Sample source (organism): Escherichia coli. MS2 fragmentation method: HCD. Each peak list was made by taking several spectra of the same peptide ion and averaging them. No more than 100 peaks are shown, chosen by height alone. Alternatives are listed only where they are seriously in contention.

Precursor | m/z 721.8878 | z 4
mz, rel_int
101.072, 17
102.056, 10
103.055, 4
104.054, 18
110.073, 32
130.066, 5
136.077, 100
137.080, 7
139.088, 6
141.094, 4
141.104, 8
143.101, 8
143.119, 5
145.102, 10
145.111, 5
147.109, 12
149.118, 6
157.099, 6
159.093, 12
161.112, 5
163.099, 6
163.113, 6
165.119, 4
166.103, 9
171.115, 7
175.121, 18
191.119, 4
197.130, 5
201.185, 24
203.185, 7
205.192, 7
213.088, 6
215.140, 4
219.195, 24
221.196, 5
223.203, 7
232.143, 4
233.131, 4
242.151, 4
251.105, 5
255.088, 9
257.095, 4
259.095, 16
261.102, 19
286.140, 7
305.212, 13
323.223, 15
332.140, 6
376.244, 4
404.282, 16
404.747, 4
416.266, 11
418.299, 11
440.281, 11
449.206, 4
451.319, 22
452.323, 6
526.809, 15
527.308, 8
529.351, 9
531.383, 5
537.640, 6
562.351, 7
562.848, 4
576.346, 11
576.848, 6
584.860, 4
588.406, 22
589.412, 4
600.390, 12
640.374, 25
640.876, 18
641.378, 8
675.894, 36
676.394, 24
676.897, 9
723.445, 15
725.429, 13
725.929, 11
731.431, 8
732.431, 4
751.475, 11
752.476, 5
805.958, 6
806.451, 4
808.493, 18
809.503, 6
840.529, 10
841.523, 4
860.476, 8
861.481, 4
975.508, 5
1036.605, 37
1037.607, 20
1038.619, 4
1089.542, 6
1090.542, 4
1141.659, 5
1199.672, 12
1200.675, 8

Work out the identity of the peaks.
y1 +R 175.12
y4 +GAL 416.27
y5 +L 529.35
y6 +A 600.39
y7 +M 731.43
y8 +E 860.48
y9 +D 975.51
y10 +N 1089.54
b1 +(itraq8)-L 418.30
b2 +L 531.38
b5 +TAH 840.53
b7(2+) +PD 526.81
b8(2+) +V 576.35
b9(2+) +Q 640.37
b10(2+) +A 675.89
b11(2+) +V 725.43
int ALG 242.15
imm. Q 101.07
imm. E 102.06
imm. M 104.05
imm. H 110.07
tag ion 305.21
b7(2+) iso1 527.31
b8(2+) iso1 576.85
b9(2+) iso1 640.88
b9(2+) iso2 641.38
b10(2+) iso1 676.39
b10(2+) iso2 676.90
b11(2+) iso1 725.93
y7 iso1 732.43
b5 iso1 841.52
y8 iso1 861.48
y10 iso1 1090.54

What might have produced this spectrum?
(itraq8)-LLTAHPDVQAVFAQNDEMALGALR
Certainty: 99%
Next best: -

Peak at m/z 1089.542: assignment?
The m/z 1089.542 peak is y10, meaning the last 10 residues (NDEMALGALR), charge 1+.

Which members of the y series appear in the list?
y1, y4, y5, y6, y7, y8, y9 and y10.